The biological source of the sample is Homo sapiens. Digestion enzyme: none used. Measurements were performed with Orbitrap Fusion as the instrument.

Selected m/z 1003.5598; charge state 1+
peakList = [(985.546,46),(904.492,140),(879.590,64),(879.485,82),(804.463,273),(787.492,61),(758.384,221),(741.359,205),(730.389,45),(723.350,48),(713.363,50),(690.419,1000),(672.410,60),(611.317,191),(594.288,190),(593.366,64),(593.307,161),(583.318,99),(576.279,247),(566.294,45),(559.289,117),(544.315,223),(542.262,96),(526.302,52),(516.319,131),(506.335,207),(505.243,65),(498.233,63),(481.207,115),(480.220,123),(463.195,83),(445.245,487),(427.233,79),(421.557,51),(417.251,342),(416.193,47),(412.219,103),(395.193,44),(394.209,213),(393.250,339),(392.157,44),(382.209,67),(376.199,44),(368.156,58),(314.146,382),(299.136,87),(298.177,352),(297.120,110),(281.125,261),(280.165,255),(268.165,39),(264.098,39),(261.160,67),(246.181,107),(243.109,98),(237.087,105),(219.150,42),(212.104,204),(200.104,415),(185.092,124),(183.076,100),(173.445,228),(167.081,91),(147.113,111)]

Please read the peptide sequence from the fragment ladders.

The uncharged mass of the precursor at m/z 1003.5598 (1+) is 1002.553 Da.

y series read C-terminus first; origin at water plus a proton (19.018):
y1 147.113: +128.095 = K
y2 246.181: +99.068 = V
y3 393.250: +147.069 = F
y4 506.335: +113.085 = L/I
y5 593.366: +87.031 = S
y6 690.419: +97.053 = P
y7 804.463: +114.044 = N
The gap from the last y ion to the whole peptide (MH+) is 199.10, which corresponds to a gap consistent with A + Q

b series | from N-terminus | start H+ (1.007):
b2 200.104: +199.097 = a gap consistent with A + Q
b3 314.146: +114.042 = N
b5 498.233: +184.087 = a gap consistent with P + S
b6 611.317: +113.084 = L/I
b7 758.384: +147.067 = F
From the final b ion to the whole peptide (MH+ minus water): 227.17 = a gap consistent with K + V

Result: [199.097]NPSLFVK, incomplete where a mass is shown. Read L as L or I.

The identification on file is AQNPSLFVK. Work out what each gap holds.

199.097: AQ, 199.096 by calculation
Calculated mass 1002.550 Da; observed 1002.553 Da.

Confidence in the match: near certain
Marked peaks: 147.113 = y1, 167.081 = int. PS-18, 185.092 = int. PS, 200.104 = b2, 212.104 = int. NP, 243.109 = int. QN, 246.181 = y2, 261.160 = int. LF, 280.165 = int. PSL-18, 281.125 = int. NPS-18, 298.177 = int. PSL, 299.136 = int. NPS, 314.146 = b3, 393.250 = y3, 412.219 = int. NPSL, 445.245 = int. PSLF, 480.220 = b5-18, 481.207 = b5-17, 498.233 = b5, 506.335 = y4, 544.315 = int. PSLFV, 583.318 = a6, 593.307 = b6-18, 593.366 = y5, 594.288 = b6-17, 611.317 = b6, 672.410 = y6-18, 690.419 = y6, 730.389 = a7, 741.359 = b7-17, 758.384 = b7, 804.463 = y7, 985.546 = prec-18